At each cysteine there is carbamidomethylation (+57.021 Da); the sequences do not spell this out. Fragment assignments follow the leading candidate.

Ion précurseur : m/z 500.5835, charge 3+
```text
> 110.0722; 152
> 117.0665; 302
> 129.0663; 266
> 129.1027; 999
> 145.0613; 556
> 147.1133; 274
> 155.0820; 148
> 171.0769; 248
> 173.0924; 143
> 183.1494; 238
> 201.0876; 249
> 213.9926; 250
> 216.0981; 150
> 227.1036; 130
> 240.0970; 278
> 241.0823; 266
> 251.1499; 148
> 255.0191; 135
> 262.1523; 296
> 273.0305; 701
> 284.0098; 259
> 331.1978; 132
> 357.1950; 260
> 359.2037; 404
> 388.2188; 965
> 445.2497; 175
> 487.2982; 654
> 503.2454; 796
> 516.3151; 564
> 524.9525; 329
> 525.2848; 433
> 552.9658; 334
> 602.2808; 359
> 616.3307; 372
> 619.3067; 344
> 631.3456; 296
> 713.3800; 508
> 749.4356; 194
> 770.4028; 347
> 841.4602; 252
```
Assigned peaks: {"129.1027": "y1-H2O", "147.1133": "y1", "216.0981": "internal SGA", "331.1978": "y3", "357.1950": "y7++", "388.2188": "y4", "503.2454": "y5", "602.2808": "b6", "616.3307": "y6", "713.3800": "y7", "770.4028": "y8"}
Best match: KSGAEEQGPIDGPSK
Match confidence: 99%
Not ruled out: none found
Modified residues: none
Chemical formula: C62H102N18O25
Calculated monoisotopic mass: 1498.7264 Da
Precursor error: +1.5 ppm
Order not shown by the fragments: K1-E6, P13-S14

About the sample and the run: Origin (species): Homo sapiens. The fragments were produced by HCD.